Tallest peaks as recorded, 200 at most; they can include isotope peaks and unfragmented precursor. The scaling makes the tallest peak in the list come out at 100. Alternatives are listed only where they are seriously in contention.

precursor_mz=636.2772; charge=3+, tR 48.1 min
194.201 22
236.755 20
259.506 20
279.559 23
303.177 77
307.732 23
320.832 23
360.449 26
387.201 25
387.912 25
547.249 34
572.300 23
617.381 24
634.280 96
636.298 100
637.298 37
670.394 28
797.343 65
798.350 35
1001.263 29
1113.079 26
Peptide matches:
1. AKTPTDGM(+15.99)EYYSEDQR - 90%
Mods: oxidation on M8
Elemental formula: C79H119N21O32S
Calculated mass: 1905.8051 Da
Explained intensity: 40%
Cleavages seen: 4 of 15
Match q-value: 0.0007
Protein's organism: Chlorobaculum tepidum
Ion assignments: y2 = 303.177, y4 = 547.249, y5 = 634.280, y6 = 797.343, y6 isotope = 798.350

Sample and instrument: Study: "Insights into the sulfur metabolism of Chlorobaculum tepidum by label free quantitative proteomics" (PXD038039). The sample derives from Chlorobaculum tepidum TLS. The sample: material: whole cell lysate; time: 20 hours post incubation. Protein digestion was performed with trypsin. Acquired with HCD fragmentation.